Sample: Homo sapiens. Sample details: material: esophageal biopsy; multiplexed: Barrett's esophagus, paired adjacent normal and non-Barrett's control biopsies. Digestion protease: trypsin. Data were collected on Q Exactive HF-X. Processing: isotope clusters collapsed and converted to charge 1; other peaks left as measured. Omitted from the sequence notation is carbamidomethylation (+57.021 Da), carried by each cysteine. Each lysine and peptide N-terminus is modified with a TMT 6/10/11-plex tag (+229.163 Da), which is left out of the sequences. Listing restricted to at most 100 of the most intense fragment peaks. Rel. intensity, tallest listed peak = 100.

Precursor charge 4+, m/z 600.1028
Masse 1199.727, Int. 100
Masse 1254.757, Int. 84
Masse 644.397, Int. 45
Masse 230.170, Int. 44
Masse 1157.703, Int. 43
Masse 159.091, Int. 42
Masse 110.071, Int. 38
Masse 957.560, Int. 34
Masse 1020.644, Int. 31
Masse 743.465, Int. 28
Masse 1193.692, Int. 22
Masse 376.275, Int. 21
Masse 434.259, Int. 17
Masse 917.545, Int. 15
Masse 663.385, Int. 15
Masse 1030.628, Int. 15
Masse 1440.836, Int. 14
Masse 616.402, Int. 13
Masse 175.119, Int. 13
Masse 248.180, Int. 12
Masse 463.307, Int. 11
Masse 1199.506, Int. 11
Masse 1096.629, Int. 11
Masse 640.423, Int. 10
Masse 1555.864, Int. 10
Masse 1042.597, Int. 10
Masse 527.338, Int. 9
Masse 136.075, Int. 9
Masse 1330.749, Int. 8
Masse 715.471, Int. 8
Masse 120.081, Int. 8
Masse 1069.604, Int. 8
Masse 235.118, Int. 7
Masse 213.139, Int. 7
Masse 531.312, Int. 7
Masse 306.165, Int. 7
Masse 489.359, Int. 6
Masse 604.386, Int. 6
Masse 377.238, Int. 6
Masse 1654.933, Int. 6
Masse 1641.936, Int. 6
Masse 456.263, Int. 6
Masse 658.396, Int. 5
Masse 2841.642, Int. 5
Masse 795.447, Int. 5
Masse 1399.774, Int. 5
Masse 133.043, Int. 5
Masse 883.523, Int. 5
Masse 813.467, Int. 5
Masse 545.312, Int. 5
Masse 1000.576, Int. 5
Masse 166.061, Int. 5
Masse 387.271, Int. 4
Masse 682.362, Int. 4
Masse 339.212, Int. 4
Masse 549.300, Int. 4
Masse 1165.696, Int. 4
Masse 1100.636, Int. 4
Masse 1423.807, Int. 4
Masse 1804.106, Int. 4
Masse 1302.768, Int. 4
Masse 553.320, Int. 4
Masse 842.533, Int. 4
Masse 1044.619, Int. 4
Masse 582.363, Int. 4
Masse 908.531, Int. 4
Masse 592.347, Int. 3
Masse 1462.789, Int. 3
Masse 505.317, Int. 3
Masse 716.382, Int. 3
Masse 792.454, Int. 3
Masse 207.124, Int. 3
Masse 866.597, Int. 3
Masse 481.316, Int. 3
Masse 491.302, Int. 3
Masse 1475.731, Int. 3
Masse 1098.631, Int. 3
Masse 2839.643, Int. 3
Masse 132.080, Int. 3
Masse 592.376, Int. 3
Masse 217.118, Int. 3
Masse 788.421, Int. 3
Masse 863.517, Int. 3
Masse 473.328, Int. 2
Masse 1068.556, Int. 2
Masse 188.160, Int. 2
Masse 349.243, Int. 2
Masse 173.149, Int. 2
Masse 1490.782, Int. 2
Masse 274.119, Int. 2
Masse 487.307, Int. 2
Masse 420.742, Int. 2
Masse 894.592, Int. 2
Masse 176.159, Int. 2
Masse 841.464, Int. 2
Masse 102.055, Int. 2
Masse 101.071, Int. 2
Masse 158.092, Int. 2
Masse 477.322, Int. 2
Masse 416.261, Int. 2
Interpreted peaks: 376.275 (y(1)) | 463.307 (y(2)) | 592.347 (y(3)) | 663.385 (y(4)) | 1020.644 (y(5)) | 1157.703 (y(6)) | 1254.757 (y(7)) | 1440.836 (y(8)) | 1555.864 (y(9)) | 1654.933 (y(10)) | 377.238 (b(1)) | 434.259 (b(2)) | 531.312 (b(3)) | 644.397 (b(4)) | 743.465 (b(5)) | 842.533 (b(6)) | 957.560 (b(7)) | 1423.807 (y(8)-NH3) | 349.243 (a(1)) | 616.402 (a(4)) | 715.471 (a(5)) | 207.124 (internal PH-CO) | 235.118 (internal PH) | 592.376 (internal PHK) | 792.454 (internal PHKAE) | 102.055 (imm(E)) | 110.071 (imm(H)) | 120.081 (imm(F)) | 159.091 (imm(W)) | 230.170 (intact tag)
Proposed sequence: FGPLVVDWPHKAESK
Match probability: 99%
PTMs: only the fixed ones; Theoretical neutral mass: 2396.3825 Da; Precursor mass error: -0.2 ppm; Intensity explained: 55%; Backbone bonds with an ion: 14 of 14; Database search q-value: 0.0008